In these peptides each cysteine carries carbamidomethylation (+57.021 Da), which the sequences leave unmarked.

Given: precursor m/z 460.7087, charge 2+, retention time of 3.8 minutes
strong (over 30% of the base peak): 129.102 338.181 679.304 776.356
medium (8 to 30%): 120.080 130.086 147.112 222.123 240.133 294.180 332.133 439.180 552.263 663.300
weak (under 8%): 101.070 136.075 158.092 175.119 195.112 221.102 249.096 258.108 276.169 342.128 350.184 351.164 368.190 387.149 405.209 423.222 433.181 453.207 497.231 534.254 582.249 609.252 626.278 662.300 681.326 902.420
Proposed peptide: GSPPEDYR, 0.99
Modifications: none
Molecular formula: C39H57N11O15
Matched intensity: 48%
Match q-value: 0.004
Observed mass: 919.403 Da
Stretches of unproven order: G1-S2
Fragment ions: y1 (175.119) | y2 (338.181) | y3 (453.207) | y4 (582.249) | y5 (679.304) | y6 (776.356) | y1-NH3 (158.092) | internal PP (195.112) | internal PED (342.128) | internal PPED (439.180) | imm Y (136.075)

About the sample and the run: Digestion: trypsin. Run on Orbitrap Fusion Lumos.